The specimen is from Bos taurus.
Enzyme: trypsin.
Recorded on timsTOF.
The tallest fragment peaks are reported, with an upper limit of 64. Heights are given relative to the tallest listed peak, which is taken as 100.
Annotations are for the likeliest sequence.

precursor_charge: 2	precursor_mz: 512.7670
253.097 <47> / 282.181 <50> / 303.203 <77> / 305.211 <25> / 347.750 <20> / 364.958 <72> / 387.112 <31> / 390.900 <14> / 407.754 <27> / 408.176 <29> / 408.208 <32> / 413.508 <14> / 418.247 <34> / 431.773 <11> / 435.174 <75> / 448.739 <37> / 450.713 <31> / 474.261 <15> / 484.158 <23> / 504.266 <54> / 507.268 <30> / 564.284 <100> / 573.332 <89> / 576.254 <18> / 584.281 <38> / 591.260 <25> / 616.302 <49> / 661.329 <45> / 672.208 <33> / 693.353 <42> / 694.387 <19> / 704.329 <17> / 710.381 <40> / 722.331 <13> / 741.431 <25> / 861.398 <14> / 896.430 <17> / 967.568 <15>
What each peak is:
m/z 303.203: y3 +VGK
m/z 474.261: y5 +GN
m/z 573.332: y6 +V
m/z 710.381: y7 +H
m/z 448.739: y8++ +W
m/z 722.331: b6
m/z 693.353: y7-NH3
m/z 435.174: b3-NH3
m/z 591.260: b5-NH3
m/z 704.329: b6-H2O
m/z 861.398: b8-NH3
m/z 504.266: precursor-NH3++
Ranked matches:
* QWHVGNVGK [99%]
Modified residues: none; Formula: C46H69N15O12; Error: -5.4 ppm; Matched intensity: 37%; Backbone bonds with an ion: 5 of 8; From protein: NACHT domain-containing protein (A0A3Q1MRD1); Location: 284-292; Species: Bos taurus; Observed mass: 1023.519 Da; Residues the ladder does not order: G5-N6, V7-K9